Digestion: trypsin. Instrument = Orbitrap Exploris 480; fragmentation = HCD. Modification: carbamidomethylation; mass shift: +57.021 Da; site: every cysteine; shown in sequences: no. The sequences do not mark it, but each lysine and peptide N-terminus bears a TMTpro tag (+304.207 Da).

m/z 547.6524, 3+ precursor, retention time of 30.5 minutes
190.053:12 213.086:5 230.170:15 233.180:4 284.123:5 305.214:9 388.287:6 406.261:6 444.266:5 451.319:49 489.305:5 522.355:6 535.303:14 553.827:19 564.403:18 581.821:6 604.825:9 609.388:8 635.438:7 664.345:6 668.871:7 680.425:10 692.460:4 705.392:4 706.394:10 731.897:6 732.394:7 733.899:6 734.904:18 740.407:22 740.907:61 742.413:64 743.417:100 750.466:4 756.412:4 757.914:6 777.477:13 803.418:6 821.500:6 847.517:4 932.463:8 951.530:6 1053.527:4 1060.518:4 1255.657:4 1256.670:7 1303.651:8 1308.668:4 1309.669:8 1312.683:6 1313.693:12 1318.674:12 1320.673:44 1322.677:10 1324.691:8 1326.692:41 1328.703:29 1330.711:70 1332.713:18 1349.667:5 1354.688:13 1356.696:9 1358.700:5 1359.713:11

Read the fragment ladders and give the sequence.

Precursor: m/z 547.6524; charge: 3+; neutral mass: 1639.935 Da.

From a start of water plus a proton (19.018), the y ions read from the C-terminal end:
y1 451.319: +432.301 = K(+304.21)
y2 564.403: +113.084 = L/I
y3 692.460: +128.057 = Q
y4 821.500: +129.040 = E
Delta (MH+ - last y): 819.44 = a stretch that the mass alone does not identify

Stepping through the b ions from the N-terminus, beginning from a proton (1.007):
b1 406.261: +405.254 = T with the terminal +304.21
b2 535.303: +129.042 = E
b3 664.345: +129.042 = E

b 664.345 plus y 821.500 differs from the neutral mass plus two protons by 156.10 = R

The spectrum is assigned to TEEREQIK, calculated mass 1639.939 Da. The masses do not tell L from I, so that choice is not read from the ladders.

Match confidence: 99%
Assigned peaks:
ion	m/z
tag ion	305.21
b1+	406.26
y1+	451.32
y5++	489.31
b2+	535.30
y6++	553.83
y2+	564.40
b3+	664.35
y3+	692.46
b4-NH3+	803.42
y4+	821.50
b5-NH3+	932.46
b6-NH3+	1060.52